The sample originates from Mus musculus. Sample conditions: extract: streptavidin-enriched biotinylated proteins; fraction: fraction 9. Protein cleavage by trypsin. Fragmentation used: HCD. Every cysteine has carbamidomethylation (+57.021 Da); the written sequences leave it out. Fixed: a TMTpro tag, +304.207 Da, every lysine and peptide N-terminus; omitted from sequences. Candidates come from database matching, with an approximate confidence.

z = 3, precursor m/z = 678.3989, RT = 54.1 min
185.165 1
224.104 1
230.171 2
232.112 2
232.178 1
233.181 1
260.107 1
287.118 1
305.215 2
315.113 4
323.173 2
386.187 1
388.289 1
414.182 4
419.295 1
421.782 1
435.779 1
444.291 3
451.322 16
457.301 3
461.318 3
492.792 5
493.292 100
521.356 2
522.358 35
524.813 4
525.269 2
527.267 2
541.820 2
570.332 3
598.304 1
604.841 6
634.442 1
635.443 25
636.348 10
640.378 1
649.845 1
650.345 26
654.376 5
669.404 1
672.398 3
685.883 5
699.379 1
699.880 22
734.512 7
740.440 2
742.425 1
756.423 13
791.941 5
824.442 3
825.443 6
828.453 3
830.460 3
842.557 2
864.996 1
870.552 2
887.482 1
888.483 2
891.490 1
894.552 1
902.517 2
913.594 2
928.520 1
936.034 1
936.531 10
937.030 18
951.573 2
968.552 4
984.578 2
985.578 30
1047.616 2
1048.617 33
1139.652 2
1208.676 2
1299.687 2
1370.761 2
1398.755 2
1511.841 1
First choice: RPGAALDPGCVIAK, confident, 99%
Elemental formula: C77[13C]14H155N21[15N]4O24S
Calculated monoisotopic mass: 2032.1749 Da
Mass error: +0.0 ppm
Cleavages seen: 9 of 13
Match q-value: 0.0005
Taxon: Mus musculus
Order taken from the database: P2-L6
Fragment ions: 493.292 b7²⁺; 522.358 y2; 1048.617 y7; 985.578 b7; 650.345 b10²⁺; 635.443 y3; 699.880 b11²⁺; 451.322 y1; 756.423 b12²⁺; 734.512 y4; 791.941 b13²⁺; 315.113 internal PGC; 968.552 b7-NH3; 414.182 internal PGCV; 524.813 y7²⁺; 570.332 b9²⁺; 461.318 b1; 672.398 precursor-H2O³⁺; 1299.687 b10; 1398.755 b11; 870.552 b6; 1139.652 b9; 1370.761 a11; 951.573 y6; 527.267 internal PGCVI; 232.112 internal CV-CO; 541.820 b8²⁺; 842.557 a6; 525.269 internal PGAALD; 740.440 b5-NH3; 305.215 cleaved tag; 435.779 b6²⁺; 598.304 internal PGCVIA; 1511.841 b12; 260.107 internal CV; 669.404 b4-NH3